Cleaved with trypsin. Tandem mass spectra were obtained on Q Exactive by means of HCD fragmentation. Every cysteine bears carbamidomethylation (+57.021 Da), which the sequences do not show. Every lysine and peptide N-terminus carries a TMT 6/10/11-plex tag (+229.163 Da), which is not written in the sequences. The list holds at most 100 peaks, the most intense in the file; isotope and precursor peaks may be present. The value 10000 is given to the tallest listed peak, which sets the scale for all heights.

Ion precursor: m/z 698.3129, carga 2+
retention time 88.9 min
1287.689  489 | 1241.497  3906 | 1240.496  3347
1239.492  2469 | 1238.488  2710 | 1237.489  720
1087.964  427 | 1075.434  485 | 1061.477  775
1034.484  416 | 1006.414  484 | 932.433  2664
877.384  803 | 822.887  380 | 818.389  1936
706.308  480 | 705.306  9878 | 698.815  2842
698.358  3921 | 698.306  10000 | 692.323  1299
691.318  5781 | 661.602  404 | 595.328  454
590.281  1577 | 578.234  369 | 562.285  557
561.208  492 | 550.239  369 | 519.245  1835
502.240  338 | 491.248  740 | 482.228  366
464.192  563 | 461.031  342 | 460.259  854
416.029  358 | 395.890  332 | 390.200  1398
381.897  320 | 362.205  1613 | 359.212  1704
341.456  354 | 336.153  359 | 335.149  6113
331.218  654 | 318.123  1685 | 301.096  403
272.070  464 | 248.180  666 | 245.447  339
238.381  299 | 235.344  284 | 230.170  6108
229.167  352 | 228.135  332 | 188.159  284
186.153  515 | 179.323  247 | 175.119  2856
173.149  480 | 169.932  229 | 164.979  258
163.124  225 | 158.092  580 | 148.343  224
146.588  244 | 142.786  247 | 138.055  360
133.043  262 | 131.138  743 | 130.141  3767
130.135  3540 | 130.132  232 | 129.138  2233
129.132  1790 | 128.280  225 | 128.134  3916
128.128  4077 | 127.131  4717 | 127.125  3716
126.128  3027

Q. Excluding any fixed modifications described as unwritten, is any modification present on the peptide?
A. No, nothing to report.

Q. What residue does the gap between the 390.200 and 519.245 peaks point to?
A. The gap equals 129.045 and corresponds to glutamate (E), which has a residue mass of 129.043.

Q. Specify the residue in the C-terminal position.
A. Arginine, written R.

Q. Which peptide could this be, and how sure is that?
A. {"CEADINECR": 0.99}

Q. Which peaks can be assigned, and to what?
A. 175.12 [y_1] | 335.15 [y_2] | 464.19 [y_3] | 578.23 [y_4] | 691.32 [y_5] | 877.38 [y_7] | 390.20 [b_1] | 519.25 [b_2] | 590.28 [b_3] | 705.31 [b_4] | 818.39 [b_5] | 932.43 [b_6] | 1061.48 [b_7] | 158.09 [y_1-NH3] | 318.12 [y_2-NH3] | 561.21 [y_4-NH3] | 362.21 [a_1] | 491.25 [a_2] | 562.29 [a_3] | 228.14 [internal IN] | 133.04 [immonium C(cam)] | 230.17 [cleaved tag] | 126.13 [reporter ion] | 127.13 [reporter ion] | 127.13 [reporter ion] | 128.13 [reporter ion] | 128.13 [reporter ion] | 129.13 [reporter ion] | 129.14 [reporter ion] | 130.13 [reporter ion] | 130.14 [reporter ion] | 130.14 [reporter ion] | 131.14 [reporter ion] | 336.15 [y_2 isotope] | 692.32 [y_5 isotope] | 706.31 [b_4 isotope]

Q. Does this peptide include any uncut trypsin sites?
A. It has none.

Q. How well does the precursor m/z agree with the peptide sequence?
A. The calculated value is m/z 698.3133, and the resulting error is -0.6 ppm.

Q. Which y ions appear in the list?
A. y1, y2, y3, y4, y5 and y7.

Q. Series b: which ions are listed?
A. b1, b2, b3, b4, b5, b6 and b7.